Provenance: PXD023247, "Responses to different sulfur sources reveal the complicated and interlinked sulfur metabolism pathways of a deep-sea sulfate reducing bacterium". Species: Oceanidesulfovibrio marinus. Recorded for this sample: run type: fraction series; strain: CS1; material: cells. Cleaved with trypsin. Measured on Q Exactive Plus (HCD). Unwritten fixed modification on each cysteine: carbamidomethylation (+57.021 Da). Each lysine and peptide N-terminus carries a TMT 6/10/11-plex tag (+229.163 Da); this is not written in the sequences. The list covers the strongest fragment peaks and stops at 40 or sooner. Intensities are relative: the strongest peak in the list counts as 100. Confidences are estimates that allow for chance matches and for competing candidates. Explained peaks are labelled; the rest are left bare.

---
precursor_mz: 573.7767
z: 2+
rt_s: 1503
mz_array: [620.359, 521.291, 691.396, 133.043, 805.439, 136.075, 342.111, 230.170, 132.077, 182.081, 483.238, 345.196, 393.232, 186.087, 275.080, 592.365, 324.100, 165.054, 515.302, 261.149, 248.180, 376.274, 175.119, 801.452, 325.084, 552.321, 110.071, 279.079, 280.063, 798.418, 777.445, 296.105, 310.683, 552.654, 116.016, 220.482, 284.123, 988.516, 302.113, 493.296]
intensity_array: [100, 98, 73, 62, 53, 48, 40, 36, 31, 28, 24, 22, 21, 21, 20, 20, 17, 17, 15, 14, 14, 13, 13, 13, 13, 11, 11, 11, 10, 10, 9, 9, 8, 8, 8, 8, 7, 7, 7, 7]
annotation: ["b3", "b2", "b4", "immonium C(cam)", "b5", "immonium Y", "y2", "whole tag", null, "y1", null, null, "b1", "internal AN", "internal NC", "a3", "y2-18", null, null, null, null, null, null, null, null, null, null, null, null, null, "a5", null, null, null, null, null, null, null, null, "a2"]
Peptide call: YQVANCY (prob. 99%)
Mods: only the fixed ones
Mass error: +0.9 ppm
Backbone bonds with an ion: 6 of 6
Observed mass: 1145.539 Da
Termini: one end was not made by the enzyme